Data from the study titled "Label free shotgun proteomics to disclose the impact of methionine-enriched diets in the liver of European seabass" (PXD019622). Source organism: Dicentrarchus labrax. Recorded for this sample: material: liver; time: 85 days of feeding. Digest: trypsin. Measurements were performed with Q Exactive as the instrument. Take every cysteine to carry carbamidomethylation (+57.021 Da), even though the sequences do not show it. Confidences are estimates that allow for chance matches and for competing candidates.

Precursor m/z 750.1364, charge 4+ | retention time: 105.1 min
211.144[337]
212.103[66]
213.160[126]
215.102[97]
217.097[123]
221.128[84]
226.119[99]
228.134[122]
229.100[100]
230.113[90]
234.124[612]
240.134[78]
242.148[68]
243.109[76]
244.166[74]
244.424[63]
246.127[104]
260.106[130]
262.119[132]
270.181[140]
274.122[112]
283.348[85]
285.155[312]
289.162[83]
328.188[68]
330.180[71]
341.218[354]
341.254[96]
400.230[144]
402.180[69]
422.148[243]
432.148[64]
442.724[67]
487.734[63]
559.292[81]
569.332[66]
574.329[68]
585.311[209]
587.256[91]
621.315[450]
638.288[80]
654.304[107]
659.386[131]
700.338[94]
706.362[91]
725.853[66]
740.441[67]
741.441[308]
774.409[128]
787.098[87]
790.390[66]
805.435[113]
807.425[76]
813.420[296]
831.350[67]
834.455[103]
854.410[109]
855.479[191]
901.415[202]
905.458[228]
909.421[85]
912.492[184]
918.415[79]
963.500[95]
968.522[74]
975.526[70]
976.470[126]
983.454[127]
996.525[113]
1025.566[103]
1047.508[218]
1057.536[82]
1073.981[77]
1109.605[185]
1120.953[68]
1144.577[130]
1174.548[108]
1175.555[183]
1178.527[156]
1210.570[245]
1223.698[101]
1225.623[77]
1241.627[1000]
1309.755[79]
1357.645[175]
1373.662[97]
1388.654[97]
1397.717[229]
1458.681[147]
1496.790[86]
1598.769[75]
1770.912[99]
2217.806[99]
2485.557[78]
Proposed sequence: NFCLQNASKDPLLVGVPSSDNPFRPPK
Chance of being right: 99%
Also possible: nothing close
Mods: only the fixed ones
Chemical formula: C133H209N37O40S
Mass error: -0.4 ppm
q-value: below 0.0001
Protein: Guanine nucleotide-binding protein subunit gamma (si:ch211-286b5.5, A0A8P4K494)
Residues: 40-66
Organism: Dicentrarchus labrax
Neutral mass: 2996.516 Da
Fragment assignments: 244.17 -> y2 +PK | 341.22 -> y3 +P | 741.44 -> y6 +PFR | 855.48 -> y7 +N | 1057.54 -> y9 +SD | 1144.58 -> y10 +S | 1241.63 -> y11 +P | 621.32 -> y11^2+ | 1397.72 -> y13 +GV | 1496.79 -> y14 +V | 805.44 -> y15^2+ +L | 262.12 -> b2 +NF | 422.15 -> b3 +C | 1178.53 -> b10 | 638.29 -> b11^2+ +P | 1388.65 -> b12 +L | 831.35 -> b7-NH3 | 234.12 -> a2 | 270.18 -> internal LVG | 402.18 -> internal CLQ